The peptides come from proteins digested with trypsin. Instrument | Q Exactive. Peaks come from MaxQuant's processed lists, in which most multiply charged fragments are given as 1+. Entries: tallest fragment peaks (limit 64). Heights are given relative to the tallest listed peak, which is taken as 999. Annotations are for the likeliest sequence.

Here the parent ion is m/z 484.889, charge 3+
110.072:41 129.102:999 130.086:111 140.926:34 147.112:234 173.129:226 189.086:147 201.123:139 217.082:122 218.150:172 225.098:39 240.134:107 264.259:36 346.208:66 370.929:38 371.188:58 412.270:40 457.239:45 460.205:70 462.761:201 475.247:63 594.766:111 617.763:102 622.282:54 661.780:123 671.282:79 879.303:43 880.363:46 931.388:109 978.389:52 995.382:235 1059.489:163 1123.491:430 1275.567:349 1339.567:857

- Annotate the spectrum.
  147.11 = y1 | 218.15 = y2 | 346.21 = y3 | 475.25 = y4 | 622.28 = y5 | 880.36 = y7 | 995.38 = y8 | 1123.49 = y9 | 1339.57 = y11 | 201.12 = b2 | 129.10 = y1-H2O | 130.09 = y1-NH3 | 457.24 = y4-H2O | 1059.49 = y9-CH4SO | 617.76 = y10-H2O^2 | 1275.57 = y11-CH4SO | 661.78 = y11-NH3^2 | 173.13 = a2 | 189.09 = int SE-CO | 217.08 = int SE | 460.21 = int SEKD

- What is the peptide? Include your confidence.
  LSEKDEEM(+15.99)EQAK, confident, 99%

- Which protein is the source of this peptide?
  Myosin-7 (LOC100329748, A0AC58ISS6), residues 1580 to 1591 (shared; other genes: 5).

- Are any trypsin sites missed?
  Missed cleavage count: 1; located after K4.